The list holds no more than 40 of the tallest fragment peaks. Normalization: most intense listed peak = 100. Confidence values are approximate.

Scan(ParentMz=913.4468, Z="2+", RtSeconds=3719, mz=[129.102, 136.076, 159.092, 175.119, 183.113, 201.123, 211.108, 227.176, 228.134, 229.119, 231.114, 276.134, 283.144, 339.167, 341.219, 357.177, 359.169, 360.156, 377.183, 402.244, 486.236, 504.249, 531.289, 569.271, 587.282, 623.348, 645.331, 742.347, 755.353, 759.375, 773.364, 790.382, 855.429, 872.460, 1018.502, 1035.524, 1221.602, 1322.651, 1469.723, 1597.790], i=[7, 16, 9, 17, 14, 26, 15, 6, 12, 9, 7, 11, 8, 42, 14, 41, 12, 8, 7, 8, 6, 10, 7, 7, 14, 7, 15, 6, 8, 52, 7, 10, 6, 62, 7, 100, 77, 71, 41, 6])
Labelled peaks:
175.119 → y1
402.244 → y3
531.289 → y4
645.331 → y5
759.375 → y6
872.460 → y7
1035.524 → y8
1221.602 → y9
1322.651 → y10
1469.723 → y11
1597.790 → y12
229.119 → b2
357.177 → b3
504.249 → b4
742.347 → y6-NH3
855.429 → y7-NH3
1018.502 → y8-NH3
790.382 → y12-H2O^2
211.108 → b2-H2O
339.167 → b3-H2O
486.236 → b4-H2O
587.282 → b5-H2O
773.364 → b6-H2O
201.123 → a2
228.134 → internal VQ
276.134 → internal QF
359.169 → internal QFT-H2O
377.183 → internal QFT
136.076 → immonium Y
159.092 → immonium W
Proposed sequence: EVQFTWYINNEQVR (0.99)
Elemental formula: C83H120N22O25
Matched intensity: 90%
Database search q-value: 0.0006
Termini: one end was not made by the enzyme
Residues the ladder does not order: E1-V2, Q12-V13

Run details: Source organism: Homo sapiens. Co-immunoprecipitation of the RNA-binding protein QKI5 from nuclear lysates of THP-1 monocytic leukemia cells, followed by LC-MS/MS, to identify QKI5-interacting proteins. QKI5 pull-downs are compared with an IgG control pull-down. The sample: strain: THP-1; material: nuclear lysate; treatment: anti-QKI5 immunoprecipitation. Enzymatic digestion was performed using trypsin. For these measurements the instrument was Q Exactive and fragmentation was done by HCD.